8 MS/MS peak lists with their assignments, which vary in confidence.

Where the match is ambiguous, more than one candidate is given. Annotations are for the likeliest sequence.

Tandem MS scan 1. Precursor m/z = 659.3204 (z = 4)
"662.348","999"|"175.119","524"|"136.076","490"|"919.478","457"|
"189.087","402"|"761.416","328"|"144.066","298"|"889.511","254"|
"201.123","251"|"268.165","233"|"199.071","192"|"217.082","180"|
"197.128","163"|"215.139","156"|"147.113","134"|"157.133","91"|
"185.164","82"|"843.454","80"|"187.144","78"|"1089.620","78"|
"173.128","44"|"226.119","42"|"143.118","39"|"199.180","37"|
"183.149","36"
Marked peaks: 175.119 = y1, 662.348 = y5, 761.416 = y6, 889.511 = y7, 1089.620 = y9, 217.082 = b2, 199.071 = b2-H2O, 189.087 = a2, 173.128 = internal VT-CO, 197.128 = internal VP, 201.123 = internal VT
Shortlist: {"DTEEEDFHVDQVTTVKVPMMKR": "90%"}
Precursor mass error: +2.3 ppm | Matched intensity: 60% | Bonds covered: 6 of 21 | From protein: Alpha-1-antitrypsin (SERPINA1, P01009) | Measured neutral mass: 2633.252 Da | Order not fixed by the main ion series: D1-T2, E3-T13, T14-V15, P18-K21

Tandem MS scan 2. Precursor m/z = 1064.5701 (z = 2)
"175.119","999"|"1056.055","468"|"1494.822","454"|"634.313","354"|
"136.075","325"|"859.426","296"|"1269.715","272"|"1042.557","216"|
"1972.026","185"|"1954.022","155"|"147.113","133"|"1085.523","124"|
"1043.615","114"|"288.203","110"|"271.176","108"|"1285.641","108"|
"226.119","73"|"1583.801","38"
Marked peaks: 175.119 = y1, 288.203 = y2, 1043.615 = y10, 1269.715 = y12, 1494.822 = y14, 1972.026 = y18, 634.313 = b5, 859.426 = b7, 1085.523 = b9, 1285.641 = b11, 1583.801 = b14, 1954.022 = b18, 271.176 = y2-NH3, 1056.055 = parent-NH3^2, 226.119 = internal PQ
Shortlist: {"RFC[+57.0215]GLPQPETVGQLGTVLR": "90%"}
Precursor mass error: -0.1 ppm | Matched intensity: 85% | Bonds covered: 8 of 18 | From protein: Myeloperoxidase (MPO, P05164) | Measured neutral mass: 2127.126 Da | Order not fixed by the main ion series: F2-L5, P6-Q7, P8-E9, T10-V11, G12-L14, G15-V17

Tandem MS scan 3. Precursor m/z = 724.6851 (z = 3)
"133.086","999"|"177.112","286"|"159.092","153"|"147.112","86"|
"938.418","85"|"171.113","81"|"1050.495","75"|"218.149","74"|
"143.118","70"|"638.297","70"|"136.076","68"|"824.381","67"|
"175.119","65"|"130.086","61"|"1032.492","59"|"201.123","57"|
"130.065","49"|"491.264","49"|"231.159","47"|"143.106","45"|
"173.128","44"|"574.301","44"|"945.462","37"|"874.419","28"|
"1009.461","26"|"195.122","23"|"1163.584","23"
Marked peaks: 147.112 = y1, 218.149 = y2, 491.264 = y4, 638.297 = y5, 824.381 = y6, 938.418 = y7, 1009.461 = y8, 171.113 = b2, 1050.495 = b10, 1163.584 = b11, 130.086 = y1-NH3, 201.123 = y2-NH3, 574.301 = y5-CH4SO, 874.419 = y7-CH4SO, 945.462 = b9-H2O, 1032.492 = b10-H2O, 143.118 = a2, 136.076 = immonium Y, 159.092 = immonium W
Shortlist: {"LGMDGYRGISLANWM[+15.9949]C[+57.0215]LAK": "99%"}
Precursor mass error: +0.4 ppm | Matched intensity: 44% | Bonds covered: 9 of 18 | From protein: Lysozyme C (LYZ, P61626) | Measured neutral mass: 2171.033 Da | Order not fixed by the main ion series: L1-G2, M3-S10, C16-L17

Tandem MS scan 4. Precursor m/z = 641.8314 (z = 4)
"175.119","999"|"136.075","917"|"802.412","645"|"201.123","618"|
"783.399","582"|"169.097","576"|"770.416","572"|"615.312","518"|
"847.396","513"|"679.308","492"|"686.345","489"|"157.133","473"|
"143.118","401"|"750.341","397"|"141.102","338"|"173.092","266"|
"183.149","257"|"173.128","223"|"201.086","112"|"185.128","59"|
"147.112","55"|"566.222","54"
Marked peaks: -
Shortlist: no confident match
Measured neutral mass: 2563.296 Da

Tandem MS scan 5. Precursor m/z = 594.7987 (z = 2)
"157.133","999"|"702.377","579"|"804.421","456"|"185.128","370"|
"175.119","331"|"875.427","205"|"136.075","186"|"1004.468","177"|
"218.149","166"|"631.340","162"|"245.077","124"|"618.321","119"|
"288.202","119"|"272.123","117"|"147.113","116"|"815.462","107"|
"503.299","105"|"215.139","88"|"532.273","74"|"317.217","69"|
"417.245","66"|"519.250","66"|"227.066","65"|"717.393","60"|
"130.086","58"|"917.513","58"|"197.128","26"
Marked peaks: -
Shortlist: unknown
Measured neutral mass: 1187.583 Da

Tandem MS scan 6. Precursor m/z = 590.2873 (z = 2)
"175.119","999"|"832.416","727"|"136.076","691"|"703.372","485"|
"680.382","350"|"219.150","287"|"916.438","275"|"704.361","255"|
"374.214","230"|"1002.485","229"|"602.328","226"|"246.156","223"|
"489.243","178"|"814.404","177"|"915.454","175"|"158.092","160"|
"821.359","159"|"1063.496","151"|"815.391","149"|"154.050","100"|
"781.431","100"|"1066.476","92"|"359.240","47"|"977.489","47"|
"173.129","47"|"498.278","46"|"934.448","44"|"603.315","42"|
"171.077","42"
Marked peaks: 175.119 = y1, 246.156 = y2, 359.240 = y3, 602.328 = y6, 158.092 = y1-NH3
Shortlist: {"RNC[+57.0215]FGEGLAR": "85%"}
Precursor mass error: -1.2 ppm | Matched intensity: 25% | Bonds covered: 4 of 9 | Measured neutral mass: 1178.560 Da | Order not fixed by the main ion series: R1-F4, G5-G7

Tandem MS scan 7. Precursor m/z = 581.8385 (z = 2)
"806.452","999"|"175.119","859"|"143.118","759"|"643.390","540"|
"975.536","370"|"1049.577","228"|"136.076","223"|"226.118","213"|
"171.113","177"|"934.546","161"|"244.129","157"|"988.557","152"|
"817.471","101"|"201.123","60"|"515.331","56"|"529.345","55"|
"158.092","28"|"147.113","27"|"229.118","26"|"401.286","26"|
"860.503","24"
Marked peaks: 175.119 = y1, 401.286 = y3, 529.345 = y4, 643.390 = y5, 806.452 = y6, 934.546 = y7, 158.092 = y1-NH3, 136.076 = immonium Y
Shortlist: {"INKYNQLLR selected as M+1": "90%"}
Matched intensity: 55% | Bonds covered: 6 of 8 | Measured neutral mass: 1161.662 Da (M+1 peak) | Order not fixed by the main ion series: I1-N2

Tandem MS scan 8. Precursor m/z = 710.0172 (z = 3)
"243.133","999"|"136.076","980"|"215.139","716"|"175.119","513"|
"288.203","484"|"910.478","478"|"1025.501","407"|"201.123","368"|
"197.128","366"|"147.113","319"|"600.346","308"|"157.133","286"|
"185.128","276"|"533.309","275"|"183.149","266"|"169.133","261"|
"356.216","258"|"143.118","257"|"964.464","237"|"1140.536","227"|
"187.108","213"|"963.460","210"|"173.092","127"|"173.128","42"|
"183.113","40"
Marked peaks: -
Shortlist: no confident match
Measured neutral mass: 2127.030 Da

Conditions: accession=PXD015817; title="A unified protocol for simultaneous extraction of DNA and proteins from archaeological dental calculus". Organism(s): Homo sapiens. The peptides result from digestion with trypsin. MS/MS acquired on Q Exactive.